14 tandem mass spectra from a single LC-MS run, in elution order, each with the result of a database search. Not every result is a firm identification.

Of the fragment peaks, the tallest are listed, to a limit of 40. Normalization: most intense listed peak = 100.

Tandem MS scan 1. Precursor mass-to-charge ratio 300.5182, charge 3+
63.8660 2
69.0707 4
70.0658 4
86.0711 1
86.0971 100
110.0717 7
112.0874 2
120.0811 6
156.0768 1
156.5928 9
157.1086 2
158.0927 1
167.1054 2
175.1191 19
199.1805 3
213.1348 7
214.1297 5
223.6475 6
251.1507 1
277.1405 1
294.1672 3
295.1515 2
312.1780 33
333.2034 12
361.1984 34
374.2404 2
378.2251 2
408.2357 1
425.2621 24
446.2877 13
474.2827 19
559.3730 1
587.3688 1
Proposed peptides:
- RGFILHR as its M+1 isotope	95%
Molecular formula: C41H67N15O8
Protein match: Drosophila dodeca-satellite protein 1 (Dp1, Q9U982)
Order taken from the database: R1-G2
Fragment assignments:
- y1, 175.1191
- y2, 312.1780
- y2^2, 156.5928
- y3, 425.2621
- y3^2, 213.1348
- b2, 214.1297
- b3, 361.1984
- b4, 474.2827
- b5, 587.3688
- y1-H2O, 157.1086
- y1-NH3, 158.0927
- y2-H2O, 294.1672
- y2-NH3, 295.1515
- y3-NH3, 408.2357
- a3, 333.2034
- a4, 446.2877
- a5, 559.3730
- int. LH, 251.1507
- immonium L/I, 86.0971
- immonium H, 110.0717
- immonium R-NH3, 112.0874
- immonium F, 120.0811

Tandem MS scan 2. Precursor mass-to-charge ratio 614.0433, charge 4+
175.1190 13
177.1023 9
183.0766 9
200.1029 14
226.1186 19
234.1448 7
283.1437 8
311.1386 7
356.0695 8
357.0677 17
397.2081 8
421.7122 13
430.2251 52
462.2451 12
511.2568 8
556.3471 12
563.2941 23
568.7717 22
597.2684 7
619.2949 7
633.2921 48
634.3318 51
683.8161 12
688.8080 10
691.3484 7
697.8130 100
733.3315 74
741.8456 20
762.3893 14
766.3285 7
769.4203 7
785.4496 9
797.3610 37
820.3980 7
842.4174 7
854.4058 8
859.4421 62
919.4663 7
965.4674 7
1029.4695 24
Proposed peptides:
- RIQLEEHDDEEAQPQATTWR as its M+1 isotope	99%
Molecular formula: C103H158N32O38
Order taken from the database: R1-E6, H7-D8, T18-W19
Fragment assignments:
- y1, 175.1190
- y3, 462.2451
- y4, 563.2941
- y5, 634.3318
- y6, 762.3893
- y7, 859.4421
- y7^2, 430.2251
- b6, 769.4203
- b8^2, 511.2568
- b9^2, 568.7717
- b10^2, 633.2921
- b11^2, 697.8130
- b12^2, 733.3315
- b13^2, 797.3610
- y7-NH3, 842.4174
- y7-NH3^2, 421.7122
- b11-H2O^2, 688.8080
- int. AQ, 200.1029
- int. QP, 226.1186

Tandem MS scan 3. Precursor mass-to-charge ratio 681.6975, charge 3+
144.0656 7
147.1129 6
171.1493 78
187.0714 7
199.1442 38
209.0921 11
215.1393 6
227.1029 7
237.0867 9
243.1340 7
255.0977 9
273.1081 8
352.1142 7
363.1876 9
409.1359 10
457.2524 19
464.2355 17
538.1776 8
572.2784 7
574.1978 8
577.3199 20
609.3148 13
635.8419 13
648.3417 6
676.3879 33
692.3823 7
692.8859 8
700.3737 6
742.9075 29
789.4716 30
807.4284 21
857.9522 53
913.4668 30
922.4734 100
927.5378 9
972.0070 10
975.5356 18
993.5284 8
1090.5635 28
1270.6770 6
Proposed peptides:
- VVETETIDLDKVKDGQPR as its M+1 isotope	99%
Molecular formula: C87H148N24O32
Order taken from the database: D8-D10, K11-V12, G15-R18
Fragment assignments:
- y4, 457.2524
- y5, 572.2784
- y6, 700.3737
- y8, 927.5378
- y11, 1270.6770
- y11^2, 635.8419
- y12^2, 692.3823
- y13^2, 742.9075
- y14^2, 807.4284
- y15^2, 857.9522
- y16^2, 922.4734
- y17^2, 972.0070
- y17^3, 648.3417
- b2, 199.1442
- y16-H2O^2, 913.4668
- a2, 171.1493
- int. TI, 215.1393
- y12^2 13C, 692.8859

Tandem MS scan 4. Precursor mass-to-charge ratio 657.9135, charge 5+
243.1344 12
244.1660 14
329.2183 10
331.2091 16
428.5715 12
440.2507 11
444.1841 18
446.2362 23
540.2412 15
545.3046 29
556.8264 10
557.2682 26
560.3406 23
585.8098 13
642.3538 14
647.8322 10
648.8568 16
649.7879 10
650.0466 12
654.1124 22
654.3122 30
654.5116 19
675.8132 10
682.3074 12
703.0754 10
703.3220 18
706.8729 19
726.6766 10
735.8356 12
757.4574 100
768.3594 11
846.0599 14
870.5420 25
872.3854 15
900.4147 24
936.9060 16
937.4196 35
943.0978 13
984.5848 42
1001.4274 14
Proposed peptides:
- SKLEQYTQEHEAC(nem)AEELKTHDEGTAALK as its M+1 isotope	90%
Molecular formula: C139H218N38O52S
Protein match: Structural maintenance of chromosomes protein (glu, Q9U6I2)
Order taken from the database: S1-L3, T7-E9, H10-A14, K18-E22, G23-K28
Fragment assignments:
- y6, 560.3406
- y11^2, 585.8098
- y12^2, 642.3538
- y12^3, 428.5715
- y13^2, 706.8729
- y19^3, 726.6766
- y22^3, 846.0599
- y23^3, 900.4147
- y24^3, 943.0978
- b3, 329.2183
- b14^2, 872.3854
- b15^2, 936.9060
- b16^2, 1001.4274
- b4-H2O, 440.2507
- prec-H2O^5, 654.1124
- prec-NH3^5, 654.3122
- prec-NH3^5 13C, 654.5116

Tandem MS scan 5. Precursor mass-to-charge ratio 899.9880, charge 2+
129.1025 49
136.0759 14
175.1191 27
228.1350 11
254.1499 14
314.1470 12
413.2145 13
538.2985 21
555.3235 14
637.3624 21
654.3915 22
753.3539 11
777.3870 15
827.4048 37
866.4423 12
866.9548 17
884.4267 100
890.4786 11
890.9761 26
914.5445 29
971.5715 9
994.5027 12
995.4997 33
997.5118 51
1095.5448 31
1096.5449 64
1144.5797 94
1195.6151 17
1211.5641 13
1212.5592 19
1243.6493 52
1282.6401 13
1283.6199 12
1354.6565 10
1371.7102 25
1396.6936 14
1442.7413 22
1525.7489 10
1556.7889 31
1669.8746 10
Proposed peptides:
- KINAQVFLGPTYYQR as its M+1 isotope	99%
Molecular formula: C84H128N22O22
Protein match: DNA-directed RNA polymerase II subunit RPB2 (Polr2B, P08266)
Order taken from the database: P10-Q14
Fragment assignments:
- y1, 175.1191
- y6, 827.4048
- y7, 884.4267
- y8, 997.5118
- y9, 1144.5797
- y10, 1243.6493
- y11, 1371.7102
- y12, 1442.7413
- y13, 1556.7889
- y14, 1669.8746
- b5, 555.3235
- b6, 654.3915
- b8, 914.5445
- b9, 971.5715
- b5-NH3, 538.2985
- b6-NH3, 637.3624
- prec-H2O^2, 890.4786
- prec-NH3^2, 890.9761
- int. IN, 228.1350
- int. NAQ, 314.1470
- int. NAQV, 413.2145
- immonium Y, 136.0759

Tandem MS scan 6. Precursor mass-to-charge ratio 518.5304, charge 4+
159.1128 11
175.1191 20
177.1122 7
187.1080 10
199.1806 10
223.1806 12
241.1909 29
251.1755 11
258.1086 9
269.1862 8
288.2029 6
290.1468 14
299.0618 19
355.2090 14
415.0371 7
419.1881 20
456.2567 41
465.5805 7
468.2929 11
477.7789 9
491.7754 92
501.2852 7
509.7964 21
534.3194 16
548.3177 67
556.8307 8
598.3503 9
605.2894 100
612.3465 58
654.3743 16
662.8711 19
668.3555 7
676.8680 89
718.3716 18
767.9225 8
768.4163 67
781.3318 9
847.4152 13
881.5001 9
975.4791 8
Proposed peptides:
- RRDELIQALQEISVEDR as its M+1 isotope	99%
Molecular formula: C86H148N28O31
Order taken from the database: R1-Q7, S13-V14
Fragment assignments:
- y1, 175.1191
- y2, 290.1468
- y3, 419.1881
- y5, 605.2894
- y6, 718.3716
- y7, 847.4152
- y8, 975.4791
- b7^2, 456.2567
- b8^2, 491.7754
- b9^2, 548.3177
- b10^2, 612.3465
- b11^2, 676.8680
- b11-NH3^2, 668.3555
- b13-H2O^2, 767.9225
- b13-NH3^2, 768.4163
- int. SV-CO, 159.1128
- int. SV, 187.1080
- int. QE, 258.1086

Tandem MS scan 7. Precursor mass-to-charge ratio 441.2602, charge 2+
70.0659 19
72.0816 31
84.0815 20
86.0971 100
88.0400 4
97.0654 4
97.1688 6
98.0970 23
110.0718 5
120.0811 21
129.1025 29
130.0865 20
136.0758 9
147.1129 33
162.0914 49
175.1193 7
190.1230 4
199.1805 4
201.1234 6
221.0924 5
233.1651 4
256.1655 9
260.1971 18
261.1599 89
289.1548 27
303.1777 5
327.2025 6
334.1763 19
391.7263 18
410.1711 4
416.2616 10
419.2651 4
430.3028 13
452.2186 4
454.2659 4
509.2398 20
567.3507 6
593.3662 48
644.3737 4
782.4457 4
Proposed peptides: no confident match

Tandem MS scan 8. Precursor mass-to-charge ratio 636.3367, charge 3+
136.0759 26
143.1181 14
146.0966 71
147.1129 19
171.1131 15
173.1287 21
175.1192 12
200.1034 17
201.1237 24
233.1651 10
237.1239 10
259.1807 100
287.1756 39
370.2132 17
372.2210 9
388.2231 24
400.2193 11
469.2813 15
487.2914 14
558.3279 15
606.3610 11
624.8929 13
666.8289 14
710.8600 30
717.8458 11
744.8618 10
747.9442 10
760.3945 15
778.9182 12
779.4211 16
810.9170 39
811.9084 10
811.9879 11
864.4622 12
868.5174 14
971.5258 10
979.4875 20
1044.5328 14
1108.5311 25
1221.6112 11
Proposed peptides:
- (+26)-IFTVAQIEDNSIQM(ox)KK	85%
Protein match: Kazachoc, isoform G (kcc, A0A0B4LGD3)
Order taken from the database: I1-F2, N10-K15
Fragment assignments:
- y1, 147.1129
- y7, 864.4622
- y8, 979.4875
- y9, 1108.5311
- y10, 1221.6112
- y12^2, 710.8600
- y13^2, 760.3945
- y14^2, 810.9170
- b2, 287.1756
- b3, 388.2231
- b4, 487.2914
- b5, 558.3279
- y9-CH4SO, 1044.5328
- y11-NH3^2, 666.8289
- y14-CH4SO^2, 778.9182
- b3-H2O, 370.2132
- b4-H2O, 469.2813
- a2, 259.1807
- int. VA-CO, 143.1181
- int. VA, 171.1131
- int. TV-CO, 173.1287
- int. AQ, 200.1034
- int. TV, 201.1237
- int. TVAQ, 400.2193
- y14-CH4SO^2 13C, 779.4211

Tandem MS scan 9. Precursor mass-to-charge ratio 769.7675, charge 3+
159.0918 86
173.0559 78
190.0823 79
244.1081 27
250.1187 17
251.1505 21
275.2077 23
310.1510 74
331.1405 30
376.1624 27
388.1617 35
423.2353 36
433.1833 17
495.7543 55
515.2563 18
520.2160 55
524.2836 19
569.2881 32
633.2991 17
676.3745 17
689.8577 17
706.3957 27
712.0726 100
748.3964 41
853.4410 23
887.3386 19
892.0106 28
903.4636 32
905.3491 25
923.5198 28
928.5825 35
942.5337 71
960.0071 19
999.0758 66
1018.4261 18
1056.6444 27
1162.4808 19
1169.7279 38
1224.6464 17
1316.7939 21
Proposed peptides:
- TAHLTSEIHFLQGQIELLKK as its M+1 isotope	99%
Molecular formula: C105H172N28O30
Order taken from the database: T1-A2, S6-I8, G13-E16
Fragment assignments:
- y2, 275.2077
- y8, 928.5825
- y9, 1056.6444
- y10, 1169.7279
- y11, 1316.7939
- y15^2, 892.0106
- y16^2, 942.5337
- y17^2, 999.0758
- y18^3, 712.0726
- b3, 310.1510
- b4, 423.2353
- b5, 524.2836
- b8, 853.4410
- b9^2, 495.7543
- b10^2, 569.2881
- b12^2, 689.8577
- b16^2, 903.4636
- b17^2, 960.0071
- int. HL, 251.1505

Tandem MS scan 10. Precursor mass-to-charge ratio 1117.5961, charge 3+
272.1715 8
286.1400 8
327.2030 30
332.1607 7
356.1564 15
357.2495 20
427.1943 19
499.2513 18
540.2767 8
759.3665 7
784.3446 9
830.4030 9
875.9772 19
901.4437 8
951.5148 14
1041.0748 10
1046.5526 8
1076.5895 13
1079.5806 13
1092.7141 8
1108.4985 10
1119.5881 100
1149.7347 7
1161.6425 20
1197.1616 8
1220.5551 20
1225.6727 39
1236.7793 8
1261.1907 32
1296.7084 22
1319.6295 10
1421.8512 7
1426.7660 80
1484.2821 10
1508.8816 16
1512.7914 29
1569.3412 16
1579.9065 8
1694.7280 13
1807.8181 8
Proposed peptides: unknown

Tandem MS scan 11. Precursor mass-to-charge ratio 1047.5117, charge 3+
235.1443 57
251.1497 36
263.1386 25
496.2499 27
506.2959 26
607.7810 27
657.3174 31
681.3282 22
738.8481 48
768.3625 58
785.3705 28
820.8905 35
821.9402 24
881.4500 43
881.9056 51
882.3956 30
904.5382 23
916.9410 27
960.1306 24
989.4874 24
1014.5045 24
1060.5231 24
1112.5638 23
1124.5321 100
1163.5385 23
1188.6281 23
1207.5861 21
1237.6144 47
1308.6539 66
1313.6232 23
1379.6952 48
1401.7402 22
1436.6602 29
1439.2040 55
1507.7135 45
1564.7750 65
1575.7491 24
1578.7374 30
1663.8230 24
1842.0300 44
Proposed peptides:
- YVPESM(ox)RGQVNQAVGQAAINELSNAFSSR as its M+1 isotope	90%
Molecular formula: C132H211N41O46S
Protein match: Dynamin (shi, P27619)
Order taken from the database: Y1-V2, P3-V10, N11-A13, G15-Q16, N20-E21, N24-A25, F26-R29
Fragment assignments:
- y4, 496.2499
- y6, 681.3282
- y7, 768.3625
- y8, 881.4500
- y10, 1124.5321
- y11, 1237.6144
- y12, 1308.6539
- y13, 1379.6952
- y15, 1564.7750
- y16, 1663.8230
- y27^2, 1439.2040
- b2, 263.1386
- b10, 1163.5385
- b13^2, 738.8481
- b14, 1575.7491
- b25-H2O^2, 1313.6232
- a2, 235.1443

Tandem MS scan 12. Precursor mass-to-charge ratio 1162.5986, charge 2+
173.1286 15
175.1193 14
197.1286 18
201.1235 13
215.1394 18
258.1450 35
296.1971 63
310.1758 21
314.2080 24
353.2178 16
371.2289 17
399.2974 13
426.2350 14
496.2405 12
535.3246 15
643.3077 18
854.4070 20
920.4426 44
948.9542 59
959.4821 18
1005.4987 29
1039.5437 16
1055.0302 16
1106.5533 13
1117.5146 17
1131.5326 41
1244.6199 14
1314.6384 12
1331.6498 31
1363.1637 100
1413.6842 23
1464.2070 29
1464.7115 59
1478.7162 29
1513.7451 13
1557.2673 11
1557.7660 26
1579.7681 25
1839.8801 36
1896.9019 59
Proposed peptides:
- ITVLGPYTFSIGDTSKFGEYK as its M+1 isotope	99%
Molecular formula: C109H163N23O33
Protein match: E1 ubiquitin-activating enzyme (Uba1, Q8T0L3)
Order taken from the database: I1-T2, P6-Y7, G12-D13, T14-K16, G18-E19, Y20-K21
Fragment assignments:
- y2, 310.1758
- y4, 496.2405
- y5, 643.3077
- y8, 959.4821
- y10, 1131.5326
- y11, 1244.6199
- y12, 1331.6498
- y13, 1478.7162
- y14, 1579.7681
- y16, 1839.8801
- y16^2, 920.4426
- y17, 1896.9019
- y17^2, 948.9542
- y18^2, 1005.4987
- y19^2, 1055.0302
- b2, 215.1394
- b3, 314.2080
- b2-H2O, 197.1286
- b3-H2O, 296.1971
- int. TV-CO, 173.1286
- int. TV, 201.1235
- int. SIG, 258.1450
- int. TVLG, 371.2289

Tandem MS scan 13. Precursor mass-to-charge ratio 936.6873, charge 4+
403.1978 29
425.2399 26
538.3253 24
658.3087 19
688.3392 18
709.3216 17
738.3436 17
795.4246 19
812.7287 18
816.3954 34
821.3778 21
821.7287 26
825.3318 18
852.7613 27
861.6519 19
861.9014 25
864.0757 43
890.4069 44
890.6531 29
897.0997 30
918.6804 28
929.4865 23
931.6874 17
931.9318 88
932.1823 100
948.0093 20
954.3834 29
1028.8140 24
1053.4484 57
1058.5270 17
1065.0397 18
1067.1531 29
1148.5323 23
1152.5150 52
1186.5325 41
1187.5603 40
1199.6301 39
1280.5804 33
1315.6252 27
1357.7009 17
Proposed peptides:
- ALDDKDC(nem)WDRLGQSALLQGNHQVVEMC(nem)YQR as its M+2 isotope	85%
Molecular formula: C159H245N47O52S3
Protein match: Coatomer subunit alpha (alphaCOP, O77285)
Order taken from the database: A1-L2, D3-K5, C7-Q13, S14-N20, M26-R30
Fragment assignments:
- y5, 825.3318
- y6, 954.3834
- y7, 1053.4484
- y8, 1152.5150
- y9, 1280.5804
- y10^2, 709.3216
- y24^3, 1028.8140
- y25^3, 1067.1531
- y28^3, 1186.5325
- b6, 658.3087
- b13^2, 821.3778
- b22^3, 864.0757
- b23^3, 897.0997
- prec-H2O^4, 931.6874
- prec-NH3^4, 931.9318
- prec-NH3^4 13C, 932.1823

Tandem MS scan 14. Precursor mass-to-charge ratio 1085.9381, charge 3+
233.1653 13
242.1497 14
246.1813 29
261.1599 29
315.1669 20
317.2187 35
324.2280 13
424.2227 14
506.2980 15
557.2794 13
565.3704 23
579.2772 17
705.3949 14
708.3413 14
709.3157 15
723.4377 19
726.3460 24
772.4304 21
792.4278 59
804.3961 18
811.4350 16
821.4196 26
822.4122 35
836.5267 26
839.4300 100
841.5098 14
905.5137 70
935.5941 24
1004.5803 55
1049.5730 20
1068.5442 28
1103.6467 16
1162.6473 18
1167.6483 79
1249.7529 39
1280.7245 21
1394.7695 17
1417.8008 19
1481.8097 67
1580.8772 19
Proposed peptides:
- LFYTSNIPIILQSALVSNLYVISQM(ox)LAVK as its M+1 isotope	60%
- LFYTSNIPIILQ(deam)SALVSNLYVISQM(ox)LAVK	40%
Either deamidation, or the instrument picked a heavier isotope.
Fragment assignments (first sequence):
- y2, 246.1813
- y3, 317.2187
- y6, 705.3949
- y7, 792.4278
- y8, 905.5137
- y9, 1004.5803
- y10, 1167.6483
- y11, 1280.7245
- y12, 1394.7695
- y13, 1481.8097
- y14, 1580.8772
- b2, 261.1599
- b3, 424.2227
- b6, 726.3460
- b7, 839.4300
- b9, 1049.5730
- b10, 1162.6473
- y8-CH4SO, 841.5098
- y10-CH4SO, 1103.6467
- y13-CH4SO, 1417.8008
- b6-H2O, 708.3413
- b6-NH3, 709.3157
- b7-H2O, 821.4196
- a2, 233.1653
- a7, 811.4350
- int. LQ, 242.1497
- int. SNI, 315.1669
- int. IPI, 324.2280
- int. PIILQ, 565.3704

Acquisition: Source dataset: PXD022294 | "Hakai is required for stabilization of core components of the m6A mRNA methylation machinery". The sample was obtained from Drosophila melanogaster. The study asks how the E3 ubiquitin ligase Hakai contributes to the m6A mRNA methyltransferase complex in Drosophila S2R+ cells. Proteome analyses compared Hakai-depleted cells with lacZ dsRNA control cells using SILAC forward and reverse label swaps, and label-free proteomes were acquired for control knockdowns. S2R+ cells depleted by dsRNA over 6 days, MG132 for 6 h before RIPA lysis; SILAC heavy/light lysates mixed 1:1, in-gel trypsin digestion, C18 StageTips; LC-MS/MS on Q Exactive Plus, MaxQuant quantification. Sample details: strain: S2R+; material: cells; genotype: control knockdown (lacZ dsRNA). Digestion protease: trypsin. Instrument: Q Exactive Plus, HCD.